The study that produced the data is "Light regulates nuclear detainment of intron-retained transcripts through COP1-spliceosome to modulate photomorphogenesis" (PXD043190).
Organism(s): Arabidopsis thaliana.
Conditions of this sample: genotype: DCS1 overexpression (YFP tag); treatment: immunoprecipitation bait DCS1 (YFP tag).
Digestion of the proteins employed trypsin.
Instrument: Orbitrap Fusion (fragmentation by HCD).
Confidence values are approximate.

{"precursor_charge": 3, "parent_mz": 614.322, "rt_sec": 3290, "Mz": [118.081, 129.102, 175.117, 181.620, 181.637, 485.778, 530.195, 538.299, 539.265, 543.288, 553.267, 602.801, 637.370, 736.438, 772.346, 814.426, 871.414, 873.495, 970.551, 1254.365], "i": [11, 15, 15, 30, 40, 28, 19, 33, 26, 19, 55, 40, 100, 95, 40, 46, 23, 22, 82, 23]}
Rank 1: GGVGDEKEVPHVVYISR
Estimated probability: 99%
Modifications: none
Observed mass: 1839.944 Da
Matched peaks:
m/z 175.117: y1
m/z 538.299: y4
m/z 637.370: y5
m/z 736.438: y6
m/z 873.495: y7
m/z 970.551: y8
m/z 485.778: y8(2+)
m/z 814.426: y14(2+)
m/z 543.288: y14(3+)
m/z 772.346: b8
m/z 871.414: b9
m/z 553.267: b11(2+)
m/z 602.801: b12(2+)